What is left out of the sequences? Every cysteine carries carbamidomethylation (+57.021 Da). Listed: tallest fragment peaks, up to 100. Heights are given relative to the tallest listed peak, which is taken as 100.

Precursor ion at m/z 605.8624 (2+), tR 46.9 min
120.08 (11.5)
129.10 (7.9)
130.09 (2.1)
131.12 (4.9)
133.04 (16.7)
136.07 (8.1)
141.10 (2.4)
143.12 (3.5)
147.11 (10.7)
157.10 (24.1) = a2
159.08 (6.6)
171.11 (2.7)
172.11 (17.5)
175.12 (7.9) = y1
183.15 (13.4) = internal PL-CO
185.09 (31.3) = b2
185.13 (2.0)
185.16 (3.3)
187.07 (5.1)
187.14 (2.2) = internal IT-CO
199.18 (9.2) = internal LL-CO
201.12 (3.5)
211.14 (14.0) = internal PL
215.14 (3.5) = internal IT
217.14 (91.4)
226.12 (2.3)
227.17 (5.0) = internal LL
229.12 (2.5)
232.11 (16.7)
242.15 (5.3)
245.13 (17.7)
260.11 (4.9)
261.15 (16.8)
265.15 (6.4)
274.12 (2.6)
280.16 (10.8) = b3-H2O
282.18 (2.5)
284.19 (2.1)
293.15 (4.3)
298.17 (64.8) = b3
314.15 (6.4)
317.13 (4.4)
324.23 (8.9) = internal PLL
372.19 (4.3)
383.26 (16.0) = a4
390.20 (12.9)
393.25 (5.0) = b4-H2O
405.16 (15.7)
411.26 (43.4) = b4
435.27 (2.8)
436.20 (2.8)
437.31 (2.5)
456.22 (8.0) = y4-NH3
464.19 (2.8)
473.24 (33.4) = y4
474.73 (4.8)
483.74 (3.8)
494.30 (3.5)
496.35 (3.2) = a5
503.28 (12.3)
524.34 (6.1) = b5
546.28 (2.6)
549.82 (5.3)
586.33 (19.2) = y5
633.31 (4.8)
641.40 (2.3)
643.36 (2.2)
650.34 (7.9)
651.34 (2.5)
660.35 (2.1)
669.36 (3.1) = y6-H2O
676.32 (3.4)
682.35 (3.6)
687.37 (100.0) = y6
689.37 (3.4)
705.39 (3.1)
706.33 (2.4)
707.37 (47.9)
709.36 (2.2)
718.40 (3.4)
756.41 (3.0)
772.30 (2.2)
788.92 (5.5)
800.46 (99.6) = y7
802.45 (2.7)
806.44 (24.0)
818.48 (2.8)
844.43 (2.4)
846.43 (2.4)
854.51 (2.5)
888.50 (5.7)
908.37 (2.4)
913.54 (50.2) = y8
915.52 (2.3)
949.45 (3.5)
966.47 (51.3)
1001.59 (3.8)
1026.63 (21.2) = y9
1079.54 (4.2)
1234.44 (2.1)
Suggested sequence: SPLLITLPNSR [confident]
Modifications: none
Monoisotopic mass: 1209.7081 Da
Precursor error: +1.8 ppm
Explained intensity: 51%
Organism: Caenorhabditis elegans
Precursor neutral mass: 1209.710 Da

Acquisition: The sample analysed here came from Caenorhabditis elegans. Recorded for this sample: material: embryos; treatment: heat stress (26 °C); extract: GFP-Trap immunoprecipitation. Peptides were generated by digestion with trypsin. Acquisition details: instrument Orbitrap Exploris 480, fragmentation HCD.